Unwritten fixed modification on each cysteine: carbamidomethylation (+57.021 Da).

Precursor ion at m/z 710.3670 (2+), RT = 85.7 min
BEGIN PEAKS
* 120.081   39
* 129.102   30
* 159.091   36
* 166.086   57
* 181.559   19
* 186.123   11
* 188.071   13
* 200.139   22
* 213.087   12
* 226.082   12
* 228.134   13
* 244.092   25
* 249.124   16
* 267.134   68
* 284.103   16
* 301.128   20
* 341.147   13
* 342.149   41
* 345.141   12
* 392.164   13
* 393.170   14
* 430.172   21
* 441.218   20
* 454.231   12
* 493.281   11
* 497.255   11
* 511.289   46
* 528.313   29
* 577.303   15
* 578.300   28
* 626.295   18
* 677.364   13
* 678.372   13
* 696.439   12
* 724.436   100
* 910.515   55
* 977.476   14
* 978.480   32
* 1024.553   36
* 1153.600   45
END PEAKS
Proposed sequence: KATLNPVWNETF
Confidence: 99%
Elemental formula: C66H98N16O19
Precursor error: +0.0 ppm
Intensity explained: 68%
Neutral mass: 1418.719 Da
Termini: one end was not made by the enzyme
Residues whose order the peaks leave open: K1-A2, T3-N5, P6-V7
Interpreted peaks:
BEGIN PEAKS
* 120.081   39 imm. F
* 129.102   30 ?
* 159.091   36 imm. W
* 166.086   57 y(1)
* 181.559   19 ?
* 186.123   11 ?
* 188.071   13 ?
* 200.139   22 b(2)
* 213.087   12 ?
* 226.082   12 internal NE-H2O
* 228.134   13 internal LN
* 244.092   25 internal NE
* 249.124   16 y(2)-H2O
* 267.134   68 y(2)
* 284.103   16 ?
* 301.128   20 internal WN
* 341.147   13 ?
* 342.149   41 ?
* 345.141   12 internal NET
* 392.164   13 ?
* 393.170   14 ?
* 430.172   21 internal WNE
* 441.218   20 ?
* 454.231   12 ?
* 493.281   11 ?
* 497.255   11 ?
* 511.289   46 b(5)-NH3
* 528.313   29 b(5)
* 577.303   15 b(10) 2+
* 578.300   28 ?
* 626.295   18 internal PVWNE
* 677.364   13 ?
* 678.372   13 ?
* 696.439   12 a(7)
* 724.436   100 b(7)
* 910.515   55 b(8)
* 977.476   14 ?
* 978.480   32 ?
* 1024.553   36 b(9)
* 1153.600   45 b(10)
END PEAKS

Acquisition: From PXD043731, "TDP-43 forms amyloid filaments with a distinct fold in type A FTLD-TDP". Species: Homo sapiens. The proteins had been digested by chymotrypsin. MS2 spectra: HCD, acquired on Orbitrap Eclipse.